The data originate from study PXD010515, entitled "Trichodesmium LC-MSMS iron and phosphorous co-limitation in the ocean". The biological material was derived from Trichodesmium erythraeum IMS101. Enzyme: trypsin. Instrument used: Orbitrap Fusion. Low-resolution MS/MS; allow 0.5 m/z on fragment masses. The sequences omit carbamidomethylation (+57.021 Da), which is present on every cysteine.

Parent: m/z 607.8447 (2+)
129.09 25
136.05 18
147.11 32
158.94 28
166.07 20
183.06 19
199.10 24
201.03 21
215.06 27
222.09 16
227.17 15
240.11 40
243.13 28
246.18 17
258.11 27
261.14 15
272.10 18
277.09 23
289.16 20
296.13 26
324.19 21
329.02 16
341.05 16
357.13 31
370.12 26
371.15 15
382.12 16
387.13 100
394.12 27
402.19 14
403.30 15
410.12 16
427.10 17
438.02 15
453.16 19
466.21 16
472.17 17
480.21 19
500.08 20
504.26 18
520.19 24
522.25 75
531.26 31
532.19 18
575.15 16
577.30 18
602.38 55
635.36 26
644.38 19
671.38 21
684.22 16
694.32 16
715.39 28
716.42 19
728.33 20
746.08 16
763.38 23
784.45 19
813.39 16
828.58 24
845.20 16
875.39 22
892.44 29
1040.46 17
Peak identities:
129.09	y1-H2O
147.11	y1
222.09	b2-H2O
240.11	b2
289.16	y3
370.12	b3-NH3
387.13	b3
402.19	y4
472.17	a4
500.08	b4
602.38	y6
715.39	y7
813.39	b7
828.58	y8
Possible identities:
1) [Gln->pyro-Glu]-QQM[Oxidation]LLSLLAAK [99%]
Mods: cyclisation to pyroglutamate on the N-terminus and oxidation on M3 | Monoisotopic mass: 1213.6740 Da | Precursor error: +0.7 ppm | Bond coverage: 7 of 10 | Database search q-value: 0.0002 | Protein: PatU (Tery_0160, Q11A20) | Species: Trichodesmium erythraeum | Order not fixed by the main ion series: Q1-Q2, S6-L7